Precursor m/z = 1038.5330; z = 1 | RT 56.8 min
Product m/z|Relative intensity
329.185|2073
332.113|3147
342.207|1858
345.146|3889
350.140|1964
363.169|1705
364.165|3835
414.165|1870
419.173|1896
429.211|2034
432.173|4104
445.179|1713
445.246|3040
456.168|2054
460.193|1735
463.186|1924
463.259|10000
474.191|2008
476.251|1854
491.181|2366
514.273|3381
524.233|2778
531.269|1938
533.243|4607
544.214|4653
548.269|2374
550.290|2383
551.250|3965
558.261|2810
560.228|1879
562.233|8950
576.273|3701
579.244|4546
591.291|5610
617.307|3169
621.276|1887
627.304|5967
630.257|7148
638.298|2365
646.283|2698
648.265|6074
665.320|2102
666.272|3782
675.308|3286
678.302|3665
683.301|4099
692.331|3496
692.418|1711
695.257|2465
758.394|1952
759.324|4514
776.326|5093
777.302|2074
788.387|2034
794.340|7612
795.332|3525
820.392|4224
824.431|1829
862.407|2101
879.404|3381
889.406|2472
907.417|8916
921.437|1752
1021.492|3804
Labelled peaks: b3 = 342.207, y4-H2O = 445.246, internal-LDM(+15.99)S = 463.186, y4 = 463.259, y5 = 550.290, b5-H2O = 558.261, b5 = 576.273, y7-H2O = 794.340, y7-H2O isotope = 795.332, b7 = 820.392, y8-H2O = 907.417, b8 = 921.437, parent-NH3 = 1021.492
Likeliest peptide: ILDM(+15.99)SPFTV
Assignment confidence: almost certain
Elemental formula: C47H75N9O15S; Calculated monoisotopic mass: 1037.5103 Da; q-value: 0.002; Protein: H(+)/Cl(-) exchange transporter 3 (CLCN3, P51790); Species: Homo sapiens; Observed mass: 1037.526 Da

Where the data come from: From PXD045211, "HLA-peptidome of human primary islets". In terms of species, the sample is from Homo sapiens. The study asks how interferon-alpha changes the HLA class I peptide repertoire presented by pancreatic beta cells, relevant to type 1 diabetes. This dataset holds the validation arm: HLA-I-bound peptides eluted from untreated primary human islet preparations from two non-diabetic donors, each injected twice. Sample conditions: material: pancreatic islets; clinical group: non-diabetic donor; treatment: none (untreated); extract: HLA class I-bound peptides (W6/32 immunoprecipitation). Proteolytic digestion was not part of the sample preparation. Which instrument? timsTOF SCP.